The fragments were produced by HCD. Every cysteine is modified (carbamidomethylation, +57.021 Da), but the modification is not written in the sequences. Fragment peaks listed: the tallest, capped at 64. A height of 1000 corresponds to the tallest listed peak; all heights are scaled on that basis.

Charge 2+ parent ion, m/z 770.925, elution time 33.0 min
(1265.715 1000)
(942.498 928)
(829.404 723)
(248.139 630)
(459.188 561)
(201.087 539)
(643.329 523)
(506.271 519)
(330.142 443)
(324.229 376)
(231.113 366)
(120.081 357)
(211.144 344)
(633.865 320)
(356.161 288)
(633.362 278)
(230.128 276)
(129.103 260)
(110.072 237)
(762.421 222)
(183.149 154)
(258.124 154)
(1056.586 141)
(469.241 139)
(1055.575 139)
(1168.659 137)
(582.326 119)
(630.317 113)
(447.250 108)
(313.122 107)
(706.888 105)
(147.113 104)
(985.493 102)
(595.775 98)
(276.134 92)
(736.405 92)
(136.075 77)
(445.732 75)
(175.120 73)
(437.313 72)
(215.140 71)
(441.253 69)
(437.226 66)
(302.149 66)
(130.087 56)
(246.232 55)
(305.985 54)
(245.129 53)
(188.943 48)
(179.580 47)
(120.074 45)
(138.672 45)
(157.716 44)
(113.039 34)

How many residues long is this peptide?
Residue count: 12.

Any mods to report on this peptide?
Modifications to report: none.

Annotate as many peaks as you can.
y1 (175.120) | y4 (506.271) | y5 (643.329) | y6 (829.404) | y7 (942.498) | y8 (1055.575) | y9 (1168.659) | y10 (1265.715) | y10^2 (633.362) | y11^2 (706.888) | b2 (276.134) | b2-18 (258.124) | b3-17 (356.161) | b4-17 (469.241) | b5-17 (582.326) | a2 (248.139) | int PL-28 (183.149) | int PL (211.144) | int FP (245.129) | int PLI (324.229) | int LWH (437.226) | int PLIL (437.313) | Imm-H (110.072) | Imm-F (120.081) | Imm-Y (136.075) | y10^2 13C (633.865) | y8 13C (1056.586)

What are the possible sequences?
QFPLILWHPYAR, 0.99

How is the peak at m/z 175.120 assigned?
m/z 175.120 represents y1, namely the last residue (R), charge 1+.

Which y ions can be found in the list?
y1, y4, y5, y6, y7, y8, y9, y10 and y11.

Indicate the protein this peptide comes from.
Protein Niban 2 (NIBAN2, Q96TA1), residues 157 to 168.

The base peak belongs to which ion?
The annotation at m/z 1265.715 is y10, which stands for the last 10 residues (PLILWHPYAR), charge 1+.